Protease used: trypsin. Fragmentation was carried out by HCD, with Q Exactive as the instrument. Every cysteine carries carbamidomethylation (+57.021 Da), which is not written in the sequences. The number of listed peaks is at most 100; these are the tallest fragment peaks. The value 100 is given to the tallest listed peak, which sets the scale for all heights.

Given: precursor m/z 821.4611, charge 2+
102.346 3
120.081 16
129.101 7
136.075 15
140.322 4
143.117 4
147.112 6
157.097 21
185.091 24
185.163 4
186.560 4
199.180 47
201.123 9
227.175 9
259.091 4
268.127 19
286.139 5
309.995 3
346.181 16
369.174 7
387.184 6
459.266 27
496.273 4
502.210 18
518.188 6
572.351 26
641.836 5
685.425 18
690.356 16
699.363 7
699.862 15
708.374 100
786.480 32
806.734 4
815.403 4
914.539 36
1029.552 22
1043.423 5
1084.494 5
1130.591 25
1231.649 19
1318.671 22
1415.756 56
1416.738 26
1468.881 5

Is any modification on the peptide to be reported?
Negative.

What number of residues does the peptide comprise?
Residue count: 15.

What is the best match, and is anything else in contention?
IIPSTTDQTLLLNGR (99%)

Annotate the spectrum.
157.097 [int. PS-CO], 185.091 [int. PS], 199.180 [a2], 227.175 [b2], 268.127 [int. PST-H2O], 286.139 [int. PST], 346.181 [y3], 387.184 [int. PSTT], 459.266 [y4], 502.210 [int. PSTTD], 572.351 [y5], 685.425 [y6], 699.363 [y13-H2O²⁺], 699.862 [y13-NH3²⁺], 708.374 [y13²⁺], 786.480 [y7], 914.539 [y8], 1029.552 [y9], 1231.649 [y11], 1318.671 [y12], 1415.756 [y13]

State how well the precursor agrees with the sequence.
The m/z should be 821.4621 in theory, so the error is -1.3 ppm.

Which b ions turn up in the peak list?
b2.

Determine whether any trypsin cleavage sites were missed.
No, none.